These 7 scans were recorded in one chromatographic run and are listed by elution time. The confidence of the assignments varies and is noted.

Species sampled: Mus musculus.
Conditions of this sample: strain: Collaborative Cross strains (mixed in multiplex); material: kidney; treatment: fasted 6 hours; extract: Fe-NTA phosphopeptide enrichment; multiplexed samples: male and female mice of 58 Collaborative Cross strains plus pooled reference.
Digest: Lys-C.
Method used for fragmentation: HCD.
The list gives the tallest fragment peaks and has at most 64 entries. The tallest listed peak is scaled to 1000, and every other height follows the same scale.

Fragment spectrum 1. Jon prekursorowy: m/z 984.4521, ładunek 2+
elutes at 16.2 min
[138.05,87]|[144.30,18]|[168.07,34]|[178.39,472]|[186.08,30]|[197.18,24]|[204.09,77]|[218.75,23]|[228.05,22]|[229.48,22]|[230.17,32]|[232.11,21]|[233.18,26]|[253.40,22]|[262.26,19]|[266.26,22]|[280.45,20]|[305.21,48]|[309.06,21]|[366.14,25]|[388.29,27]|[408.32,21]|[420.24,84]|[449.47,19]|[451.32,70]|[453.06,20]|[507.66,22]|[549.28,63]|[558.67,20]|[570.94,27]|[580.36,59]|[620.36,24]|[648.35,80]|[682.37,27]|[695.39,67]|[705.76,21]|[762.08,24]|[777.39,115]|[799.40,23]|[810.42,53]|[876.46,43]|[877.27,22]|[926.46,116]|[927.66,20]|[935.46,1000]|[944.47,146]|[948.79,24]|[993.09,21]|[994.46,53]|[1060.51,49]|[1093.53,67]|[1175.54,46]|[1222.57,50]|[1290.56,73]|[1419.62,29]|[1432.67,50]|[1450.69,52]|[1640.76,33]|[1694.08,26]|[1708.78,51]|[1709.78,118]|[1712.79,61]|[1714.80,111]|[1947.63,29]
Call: [+304.2071]-DEVEVS[+79.9663]DDDEK[+304.2071]
Reliability: 99%
Alternative assignments: n/a
Formula: C66[13C]14H129N14[15N]4O36P
Error: -0.5 ppm
Organism: Mus musculus
Explained peaks: y1 +K[+304.2071] at 451.32, y2 +E at 580.36, y3 +D at 695.39, y4 +D at 810.42, y9 at 1419.62, b1 +[+304.2071]-D at 420.24, b2 +E at 549.28, b3 +V at 648.35, b4 +E at 777.39, b5 +V at 876.46, y6-H3PO4 at 994.46, y7-H3PO4 at 1093.53, y8-H3PO4 at 1222.57, y10-H3PO4 at 1450.69, b7-H3PO4 at 1060.51, b8-H3PO4 at 1175.54, b9-H3PO4 at 1290.56, a3 at 620.36, precursor-H3PO4++ at 935.46, tag ion at 305.21

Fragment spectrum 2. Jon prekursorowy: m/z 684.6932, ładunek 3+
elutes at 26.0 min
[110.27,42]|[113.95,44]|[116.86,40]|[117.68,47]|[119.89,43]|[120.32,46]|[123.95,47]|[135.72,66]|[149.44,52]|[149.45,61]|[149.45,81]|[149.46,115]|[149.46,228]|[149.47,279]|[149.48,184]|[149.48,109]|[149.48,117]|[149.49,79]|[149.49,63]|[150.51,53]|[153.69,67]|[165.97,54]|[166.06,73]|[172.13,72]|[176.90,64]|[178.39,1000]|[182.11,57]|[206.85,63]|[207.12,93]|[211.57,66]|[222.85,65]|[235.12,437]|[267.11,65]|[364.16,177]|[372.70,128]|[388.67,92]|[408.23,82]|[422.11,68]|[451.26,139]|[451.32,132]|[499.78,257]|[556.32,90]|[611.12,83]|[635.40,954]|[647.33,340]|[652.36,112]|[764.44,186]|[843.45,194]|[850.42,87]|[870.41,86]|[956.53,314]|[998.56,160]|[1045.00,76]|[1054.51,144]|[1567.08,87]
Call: [+304.2071]-SEGS[+79.9663]PVLPHEPSK[+304.2071]
Reliability: 85%
Alternative assignments: [+304.2071]-S[+79.9663]EGSPVLPHEPSK[+304.2071] - 15%
Formula: C75[13C]14H145N18[15N]4O30P
Error: -0.4 ppm
Organism: Mus musculus
Explained peaks for the leading candidate: y1 +K[+304.2071] at 451.32, y3 +PS at 635.40, y4 +E at 764.44, y5++ +H at 451.26, y6 +P at 998.56, y6++ at 499.78, y7++ +L at 556.32, b7 at 1054.51, b4-H3PO4 at 647.33, b6-H3PO4 at 843.45, b7-H3PO4 at 956.53, internal-PHE at 364.16

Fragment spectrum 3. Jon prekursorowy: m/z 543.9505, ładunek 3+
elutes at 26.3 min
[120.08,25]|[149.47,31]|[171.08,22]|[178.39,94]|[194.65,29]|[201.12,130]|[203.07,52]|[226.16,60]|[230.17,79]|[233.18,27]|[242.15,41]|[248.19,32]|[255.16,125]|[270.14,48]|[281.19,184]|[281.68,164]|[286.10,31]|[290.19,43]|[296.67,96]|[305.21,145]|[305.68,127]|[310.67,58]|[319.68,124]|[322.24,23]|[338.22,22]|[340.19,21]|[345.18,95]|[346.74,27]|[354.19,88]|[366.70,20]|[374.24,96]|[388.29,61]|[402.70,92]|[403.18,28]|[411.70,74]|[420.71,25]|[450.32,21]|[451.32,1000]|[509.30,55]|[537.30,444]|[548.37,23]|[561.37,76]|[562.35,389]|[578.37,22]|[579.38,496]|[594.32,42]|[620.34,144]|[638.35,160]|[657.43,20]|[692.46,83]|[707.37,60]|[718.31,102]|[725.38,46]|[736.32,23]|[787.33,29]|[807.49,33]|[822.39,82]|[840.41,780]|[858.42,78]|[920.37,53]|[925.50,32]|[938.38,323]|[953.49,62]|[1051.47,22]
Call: [+304.2071]-S[+79.9663]YTSDLQK[+304.2071]
Reliability: 99%
Alternative assignments: n/a
Formula: C56[13C]14H115N12[15N]4O25P
Error: -0.7 ppm
Organism: Mus musculus
Explained peaks: y1 +K[+304.2071] at 451.32, y1++ at 226.16, y2 +Q at 579.38, y2++ at 290.19, y3 +L at 692.46, y3++ at 346.74, y4 +D at 807.49, b3 +[+304.2071]-S[+79.9663]YT at 736.32, b5 +SD at 938.38, b6 +L at 1051.47, y2-H2O at 561.37, y2-NH3 at 562.35, y2-NH3++ at 281.68, y3-NH3++ at 338.22, b2-H3PO4 at 537.30, b3-H3PO4 at 638.35, b3-H2O at 718.31, b4-H3PO4 at 725.38, b5-H3PO4 at 840.41, b5-H2O at 920.37, b6-H3PO4 at 953.49, internal-SD at 203.07, internal-LQ at 242.15, tag ion at 305.21

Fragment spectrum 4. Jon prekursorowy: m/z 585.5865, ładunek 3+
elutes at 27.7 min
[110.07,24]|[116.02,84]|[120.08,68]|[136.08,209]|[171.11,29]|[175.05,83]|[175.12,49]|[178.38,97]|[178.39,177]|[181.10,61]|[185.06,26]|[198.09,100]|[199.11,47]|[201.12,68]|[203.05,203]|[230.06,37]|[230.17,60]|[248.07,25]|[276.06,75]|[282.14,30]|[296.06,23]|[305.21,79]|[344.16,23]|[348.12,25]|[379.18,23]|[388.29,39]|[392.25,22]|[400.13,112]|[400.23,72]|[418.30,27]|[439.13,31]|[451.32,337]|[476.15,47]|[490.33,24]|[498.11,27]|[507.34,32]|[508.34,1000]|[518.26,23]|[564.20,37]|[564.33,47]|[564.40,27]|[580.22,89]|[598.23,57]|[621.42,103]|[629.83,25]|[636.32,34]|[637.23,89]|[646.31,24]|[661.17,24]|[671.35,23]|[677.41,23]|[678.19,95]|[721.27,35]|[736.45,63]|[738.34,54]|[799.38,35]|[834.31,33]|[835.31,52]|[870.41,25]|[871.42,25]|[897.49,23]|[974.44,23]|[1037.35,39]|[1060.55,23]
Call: [+42.0106]-C[+57.0215]NT[+79.9663]PTYC[+57.0215]DLGK[+304.2071]
Reliability: 98%
Alternative assignments: n/a
Formula: C64[13C]7H113N16[15N]2O27PS2
Error: -0.0 ppm
Organism: Mus musculus
Explained peaks: y1 +K[+304.2071] at 451.32, y2 +G at 508.34, y3 +L at 621.42, y4 +D at 736.45, b1 +[+42.0106]-C[+57.0215] at 203.05, b3 +NT[+79.9663] at 498.11, y2-H2O at 490.33, b3-H3PO4 at 400.13, b5-H3PO4 at 598.23, b5-H2O at 678.19, a1 at 175.05, internal-LG at 171.11, internal-PT-H2O at 181.10, internal-PT at 199.11, internal-C[+57.0215]D-CO at 248.07, internal-C[+57.0215]D at 276.06, internal-NT[+79.9663] at 296.06, internal-YC[+57.0215]D at 439.13, internal-PTYC[+57.0215]D at 637.23, imm. Y at 136.08, tag ion at 305.21

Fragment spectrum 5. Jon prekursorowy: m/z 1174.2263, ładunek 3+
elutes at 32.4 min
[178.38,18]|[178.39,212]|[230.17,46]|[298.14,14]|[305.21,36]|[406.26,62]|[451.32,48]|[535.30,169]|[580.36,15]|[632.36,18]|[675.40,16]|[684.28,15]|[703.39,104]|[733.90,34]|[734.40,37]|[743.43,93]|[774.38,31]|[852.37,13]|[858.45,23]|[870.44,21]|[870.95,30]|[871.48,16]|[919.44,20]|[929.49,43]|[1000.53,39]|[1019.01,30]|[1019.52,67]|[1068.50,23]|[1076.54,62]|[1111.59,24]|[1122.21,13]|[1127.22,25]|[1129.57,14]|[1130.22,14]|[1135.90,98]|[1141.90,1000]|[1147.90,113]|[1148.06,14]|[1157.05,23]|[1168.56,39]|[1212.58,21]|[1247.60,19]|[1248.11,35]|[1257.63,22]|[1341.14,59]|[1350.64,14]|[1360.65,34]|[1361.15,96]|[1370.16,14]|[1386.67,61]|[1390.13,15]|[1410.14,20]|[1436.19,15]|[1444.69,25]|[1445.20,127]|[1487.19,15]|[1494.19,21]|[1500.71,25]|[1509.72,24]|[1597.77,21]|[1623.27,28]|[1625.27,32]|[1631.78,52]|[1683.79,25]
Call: [+304.2071]-TEPAPAEEQEPAEGTDQARLS[+79.9663]ADYEK[+304.2071]
Reliability: 98%
Alternative assignments: n/a
Formula: C134[13C]14H233N34[15N]4O58P
Error: +0.9 ppm
Organism: Mus musculus
Explained peaks: y1 +K[+304.2071] at 451.32, y2 +E at 580.36, y3 +Y at 743.43, y4 +D at 858.45, y5 +A at 929.49, y13++ at 919.44, b1 +[+304.2071]-T at 406.26, b2 +E at 535.30, b3 +P at 632.36, b4 +A at 703.39, b6 +PA at 871.48, b7 +E at 1000.53, b8 +E at 1129.57, b9 +Q at 1257.63, b10 +E at 1386.67, b13 +PAE at 1683.79, y10-H3PO4++ at 733.90, y10-NH3++ at 774.38, y13-H3PO4++ at 870.44, y16-H3PO4++ at 1019.01, y22-H3PO4++ at 1360.65, y24-H3PO4++ at 1444.69, b21-H3PO4++ at 1247.60, a4 at 675.40, precursor-NH3+++ at 1168.56, internal-EPA at 298.14, internal-PAEEQE at 684.28, tag ion at 305.21, y10-H3PO4++ isotope at 734.40, y13-H3PO4++ isotope at 870.95, y16-H3PO4++ isotope at 1019.52, b21-H3PO4++ isotope at 1248.11, y22-H3PO4++ isotope at 1361.15

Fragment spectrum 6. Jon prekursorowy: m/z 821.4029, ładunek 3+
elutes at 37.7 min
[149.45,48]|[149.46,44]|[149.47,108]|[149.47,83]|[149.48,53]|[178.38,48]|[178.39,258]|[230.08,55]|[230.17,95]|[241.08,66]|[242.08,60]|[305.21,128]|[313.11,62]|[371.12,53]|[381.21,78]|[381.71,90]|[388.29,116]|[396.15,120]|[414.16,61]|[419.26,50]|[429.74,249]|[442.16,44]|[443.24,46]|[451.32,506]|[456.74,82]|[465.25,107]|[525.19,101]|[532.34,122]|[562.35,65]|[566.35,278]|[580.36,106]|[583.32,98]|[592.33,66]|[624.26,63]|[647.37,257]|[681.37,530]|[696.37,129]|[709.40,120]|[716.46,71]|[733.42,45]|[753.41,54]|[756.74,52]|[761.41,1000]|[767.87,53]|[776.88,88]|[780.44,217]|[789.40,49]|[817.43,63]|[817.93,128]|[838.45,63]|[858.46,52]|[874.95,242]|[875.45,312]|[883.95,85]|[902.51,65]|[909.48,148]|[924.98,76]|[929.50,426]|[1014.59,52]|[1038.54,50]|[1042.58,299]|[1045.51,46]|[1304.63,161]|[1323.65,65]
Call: [+304.2071]-GGIDNPAITS[+79.9663]DQEVDDK[+304.2071]
Reliability: 70%
Alternative assignments: [+304.2071]-GGIDNPAIT[+79.9663]SDQEVDDK[+304.2071] - 25%
Organism: Mus musculus
Explained peaks for the leading candidate: y1 +K[+304.2071] at 451.32, y2 +D at 566.35, y3 +D at 681.37, y4 +V at 780.44, y5 +E at 909.48, b2 +[+304.2071]-GG at 419.26, b3 +I at 532.34, b4 +D at 647.37, b5 +N at 761.41, b6 +P at 858.46, b7 +A at 929.50, b8 +I at 1042.58, a5 at 733.42, a8 at 1014.59, internal-DN at 230.08, tag ion at 305.21

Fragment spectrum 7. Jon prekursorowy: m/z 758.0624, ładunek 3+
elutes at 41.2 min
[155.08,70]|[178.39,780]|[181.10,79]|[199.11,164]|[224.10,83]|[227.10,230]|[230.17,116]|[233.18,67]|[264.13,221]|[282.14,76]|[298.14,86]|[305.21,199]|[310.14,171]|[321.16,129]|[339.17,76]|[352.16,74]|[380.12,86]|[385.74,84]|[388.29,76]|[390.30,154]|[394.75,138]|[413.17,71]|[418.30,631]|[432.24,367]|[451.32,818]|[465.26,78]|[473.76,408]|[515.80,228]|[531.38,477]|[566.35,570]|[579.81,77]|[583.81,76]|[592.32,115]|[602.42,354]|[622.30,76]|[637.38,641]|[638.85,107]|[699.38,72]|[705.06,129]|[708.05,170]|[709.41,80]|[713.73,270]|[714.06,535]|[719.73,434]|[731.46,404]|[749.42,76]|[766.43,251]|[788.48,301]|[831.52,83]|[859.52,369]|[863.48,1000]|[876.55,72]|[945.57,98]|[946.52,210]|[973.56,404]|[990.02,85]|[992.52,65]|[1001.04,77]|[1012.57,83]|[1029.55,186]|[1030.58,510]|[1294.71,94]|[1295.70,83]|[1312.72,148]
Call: [+304.2071]-IIAEGANGPTT[+79.9663]PEADK[+304.2071]
Reliability: 95%
Alternative assignments: n/a
Formula: C83[13C]14H161N20[15N]4O35P
Error: +0.4 ppm
Organism: Mus musculus
Explained peaks: y1 +K[+304.2071] at 451.32, y2 +D at 566.35, y3 +A at 637.38, y4 +E at 766.43, y5 +P at 863.48, y5++ at 432.24, b1 +[+304.2071]-I at 418.30, b2 +I at 531.38, b3 +A at 602.42, b4 +E at 731.46, b5 +G at 788.48, b6 +A at 859.52, b7 +N at 973.56, b8 +G at 1030.58, y6-H3PO4 at 946.52, y6-H3PO4++ at 473.76, b8-H2O at 1012.57, a1 at 390.30, a6 at 831.52, a7 at 945.57, internal-GP at 155.08, internal-PT-H2O at 181.10, internal-PT at 199.11, internal-PE at 227.10, internal-PEA at 298.14, internal-PTT[+79.9663] at 380.12, internal-PEAD at 413.17, tag ion at 305.21